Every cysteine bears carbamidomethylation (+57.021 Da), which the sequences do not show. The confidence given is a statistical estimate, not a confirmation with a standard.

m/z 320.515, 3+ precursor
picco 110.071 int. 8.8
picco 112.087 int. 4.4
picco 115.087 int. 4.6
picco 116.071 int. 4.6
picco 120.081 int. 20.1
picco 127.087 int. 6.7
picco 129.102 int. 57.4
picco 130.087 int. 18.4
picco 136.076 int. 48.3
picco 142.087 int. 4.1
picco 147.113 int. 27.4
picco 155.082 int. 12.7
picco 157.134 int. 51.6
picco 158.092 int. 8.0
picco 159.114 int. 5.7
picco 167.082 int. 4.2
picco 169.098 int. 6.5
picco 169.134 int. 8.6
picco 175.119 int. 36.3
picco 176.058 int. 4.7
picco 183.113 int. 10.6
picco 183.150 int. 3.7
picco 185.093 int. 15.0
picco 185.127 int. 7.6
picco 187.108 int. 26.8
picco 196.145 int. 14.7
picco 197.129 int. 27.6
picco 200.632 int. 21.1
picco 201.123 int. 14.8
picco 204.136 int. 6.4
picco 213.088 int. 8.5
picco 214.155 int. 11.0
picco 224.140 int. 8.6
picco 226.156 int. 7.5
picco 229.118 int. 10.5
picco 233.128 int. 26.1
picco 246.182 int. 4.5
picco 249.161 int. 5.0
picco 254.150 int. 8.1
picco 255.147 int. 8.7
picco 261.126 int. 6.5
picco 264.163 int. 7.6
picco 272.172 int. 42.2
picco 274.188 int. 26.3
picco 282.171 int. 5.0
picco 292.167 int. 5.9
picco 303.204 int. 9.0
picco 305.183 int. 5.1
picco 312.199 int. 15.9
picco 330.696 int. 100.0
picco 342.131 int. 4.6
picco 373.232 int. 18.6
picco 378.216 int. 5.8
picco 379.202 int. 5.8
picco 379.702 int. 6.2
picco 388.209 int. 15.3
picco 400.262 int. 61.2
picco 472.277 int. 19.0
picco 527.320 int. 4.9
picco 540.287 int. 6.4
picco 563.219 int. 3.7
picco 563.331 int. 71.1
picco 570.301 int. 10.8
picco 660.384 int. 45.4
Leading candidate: ALDPYKPR - very strong, 99%
Modified residues: none | Explained intensity: 50% | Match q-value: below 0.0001 | Measured neutral mass: 958.523 Da
Peak annotations:
imm. R-NH3 112.09
imm. Y 136.08
a2 157.13
y1-NH3 158.09
y1 175.12
int. DP-CO 185.09
b2 185.13
int. LD-CO 201.12
int. DP 213.09
int. KP 226.16
int. LD 229.12
int. PY-CO 233.13
y2-NH3 255.15
int. PY 261.13
y2 272.17
y4++ 282.17
int. YK 292.17
y5++ 330.70
b4-H2O 379.20
y6++ 388.21
y4 563.33
y5 660.38

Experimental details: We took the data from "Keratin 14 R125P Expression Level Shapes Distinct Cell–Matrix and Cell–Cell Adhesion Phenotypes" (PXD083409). Sample species: Homo sapiens. Experimental condition: material: integrin adhesion complexes from keratinocytes; time: 72 h culture; extract: DTBP-crosslinked integrin adhesion complex isolation, in-gel trypsin digestion. Peptides were produced with trypsin as the protease. Instrument of acquisition: Q Exactive HF.